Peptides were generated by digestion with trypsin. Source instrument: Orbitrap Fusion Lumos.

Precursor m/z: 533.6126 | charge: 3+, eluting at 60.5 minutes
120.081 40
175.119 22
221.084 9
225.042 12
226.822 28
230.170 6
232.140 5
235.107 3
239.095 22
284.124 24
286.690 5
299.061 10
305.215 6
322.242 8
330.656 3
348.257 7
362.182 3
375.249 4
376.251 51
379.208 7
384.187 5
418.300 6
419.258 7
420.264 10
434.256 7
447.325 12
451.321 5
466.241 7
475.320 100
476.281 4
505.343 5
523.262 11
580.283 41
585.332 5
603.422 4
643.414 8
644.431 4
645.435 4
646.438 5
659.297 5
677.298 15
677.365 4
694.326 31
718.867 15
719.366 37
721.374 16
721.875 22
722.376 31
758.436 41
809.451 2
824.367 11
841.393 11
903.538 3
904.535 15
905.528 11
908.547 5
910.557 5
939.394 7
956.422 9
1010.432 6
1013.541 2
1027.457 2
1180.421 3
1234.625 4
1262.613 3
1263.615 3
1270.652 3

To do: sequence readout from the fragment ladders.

The precursor m/z of 533.6126 at charge 3+ translates to a neutral mass of 1597.816 Da.

y series, C-terminal end first, starting from the mass of water plus a proton (19.018):
y1 175.119: +156.101 = R
y2 232.140: +57.021 = G
y3 379.208: +147.068 = F
y4 466.241: +87.033 = S
y5 523.262: +57.021 = G
y6 580.283: +57.021 = G
y7 694.326: +114.043 = N
y8 841.393: +147.067 = F
y9 956.422: +115.029 = D
y10 1027.457: +71.035 = A
Going from the last y ion to the whole peptide (MH+): 571.37 = an unread stretch

b fragments, read from the N-terminus, starting with one proton (1.007):
b1 376.251: +375.244 = A with the terminal +304.21
b2 475.320: +99.069 = V
b4 643.414: +168.094 = maybe A + P; order not shown
b5 758.436: +115.022 = D

Given the precursor mass, the b ion at 475.320 and the y ion at 1027.457 break bonds that are 97.05 apart: P

We match the spectrum to (tmtpro)-AVPADFNGGSFGR, calculated mass 1597.817 Da.

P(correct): 99%
Peak labels:
120.081	immonium F
175.119	y_1
232.140	y_2
235.107	internal SF
284.124	internal PAD
305.215	tag ion
348.257	a_1
362.182	y_3-NH3
376.251	b_1
379.208	y_3
447.325	a_2
466.241	y_4
475.320	b_2
523.262	y_5
580.283	y_6
643.414	b_4
677.298	y_7-NH3
694.326	y_7
758.436	b_5
824.367	y_8-NH3
841.393	y_8
939.394	y_9-NH3
956.422	y_9
1010.432	y_10-NH3
1027.457	y_10